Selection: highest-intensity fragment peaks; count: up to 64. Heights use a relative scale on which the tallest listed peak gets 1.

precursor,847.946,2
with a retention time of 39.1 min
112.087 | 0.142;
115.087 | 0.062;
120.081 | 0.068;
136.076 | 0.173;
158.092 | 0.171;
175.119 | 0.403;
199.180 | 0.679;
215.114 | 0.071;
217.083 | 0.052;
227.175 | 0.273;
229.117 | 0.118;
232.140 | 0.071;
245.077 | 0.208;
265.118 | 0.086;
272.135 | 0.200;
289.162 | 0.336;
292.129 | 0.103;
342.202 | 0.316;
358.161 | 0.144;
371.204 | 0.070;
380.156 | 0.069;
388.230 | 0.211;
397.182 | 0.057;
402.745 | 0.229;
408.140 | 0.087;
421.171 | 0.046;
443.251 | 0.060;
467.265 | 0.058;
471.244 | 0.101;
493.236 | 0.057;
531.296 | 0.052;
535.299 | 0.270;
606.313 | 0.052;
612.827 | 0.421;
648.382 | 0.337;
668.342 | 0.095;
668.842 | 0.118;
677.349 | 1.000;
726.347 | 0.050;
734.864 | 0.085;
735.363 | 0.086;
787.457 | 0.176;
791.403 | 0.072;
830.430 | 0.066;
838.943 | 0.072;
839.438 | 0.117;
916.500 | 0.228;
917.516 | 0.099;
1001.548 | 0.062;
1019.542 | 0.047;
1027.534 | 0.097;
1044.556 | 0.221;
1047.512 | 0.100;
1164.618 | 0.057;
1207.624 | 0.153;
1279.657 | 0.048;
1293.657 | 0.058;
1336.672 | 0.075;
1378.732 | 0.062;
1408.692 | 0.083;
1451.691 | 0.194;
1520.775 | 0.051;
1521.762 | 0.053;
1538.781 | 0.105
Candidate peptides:
  LLDEYQERLFVGGR, probability 99%
Modifications: none
Molecular formula: C76H119N21O23
Residues whose order the peaks leave open: none
Annotation: {"y_11²⁺": 677.349, "a_2": 199.180, "y_10²⁺": 612.827, "y_1": 175.119, "y_6": 648.382, "y_3": 289.162, "b_3": 342.202, "b_2": 227.175, "y_5": 535.299, "y_7²⁺": 402.745, "y_8-NH3": 916.500, "y_9-NH3": 1044.556, "y_4": 388.230, "internal DE": 245.077, "y_3-NH3": 272.135, "y_12-NH3": 1451.691, "y_7-NH3": 787.457, "Imm-Y": 136.076, "y_1-NH3": 158.092, "y_10-NH3": 1207.624, "internal LDE": 358.161, "Imm-R-NH3": 112.087, "y_11-H2O²⁺+i": 668.842, "internal LD": 229.117, "p-NH3²⁺": 839.438, "internal YQ": 292.129, "b_4": 471.244, "b_8": 1047.512, "y_11-H2O²⁺": 668.342, "internal DEY": 408.140, "y_12²⁺+i": 735.363, "y_12²⁺": 734.864, "y_11-NH3": 1336.672, "p-H2O²⁺": 838.943, "y_13²⁺": 791.403, "y_2": 232.140, "y_2-NH3": 215.114, "y_4-NH3": 371.204, "Imm-F": 120.081, "a_4": 443.251, "y_8²⁺": 467.265, "y_9²⁺": 531.296, "internal DE-CO": 217.083, "b_13": 1520.775, "y_12-NH3²⁺": 726.347, "internal EYQ": 421.171}

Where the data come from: The sample: run type: standard. Fragmented using HCD. These are synthetic peptides, not a digest.